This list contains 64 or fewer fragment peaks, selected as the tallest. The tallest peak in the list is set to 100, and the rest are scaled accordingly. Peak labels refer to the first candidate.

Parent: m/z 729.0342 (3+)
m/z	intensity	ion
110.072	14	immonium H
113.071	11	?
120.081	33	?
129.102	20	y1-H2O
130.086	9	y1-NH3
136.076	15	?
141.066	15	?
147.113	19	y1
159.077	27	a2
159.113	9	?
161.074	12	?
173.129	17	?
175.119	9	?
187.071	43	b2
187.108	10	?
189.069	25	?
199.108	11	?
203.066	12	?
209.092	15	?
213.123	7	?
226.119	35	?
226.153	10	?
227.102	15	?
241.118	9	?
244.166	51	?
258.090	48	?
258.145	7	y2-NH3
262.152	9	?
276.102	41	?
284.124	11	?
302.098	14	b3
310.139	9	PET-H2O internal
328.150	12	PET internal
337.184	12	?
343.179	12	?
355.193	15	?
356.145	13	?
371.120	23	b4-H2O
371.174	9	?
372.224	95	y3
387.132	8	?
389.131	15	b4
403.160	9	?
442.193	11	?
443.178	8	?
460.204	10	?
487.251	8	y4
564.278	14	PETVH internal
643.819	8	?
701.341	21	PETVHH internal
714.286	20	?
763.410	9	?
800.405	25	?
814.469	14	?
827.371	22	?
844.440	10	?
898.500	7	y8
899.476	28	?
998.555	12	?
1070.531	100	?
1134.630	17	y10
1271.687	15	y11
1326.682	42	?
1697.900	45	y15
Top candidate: GEDSVPETVHHVVVNVDPQK
Assignment confidence: 98%
Lower-ranked matches: n/a
Mods: none; Monoisotopic mass: 2184.0811 Da; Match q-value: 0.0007; Stretches of unproven order: G1-E2, P6-V9, H11-V12, V13-V16, P18-Q19

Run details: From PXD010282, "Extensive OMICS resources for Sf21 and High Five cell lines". Species listed for the study: Spodoptera frugiperda and Trichoplusia ni. Proteins were digested with trypsin. These are deconvoluted peaks, so an ion of higher charge, the precursor included, can appear at its 1+ m/z.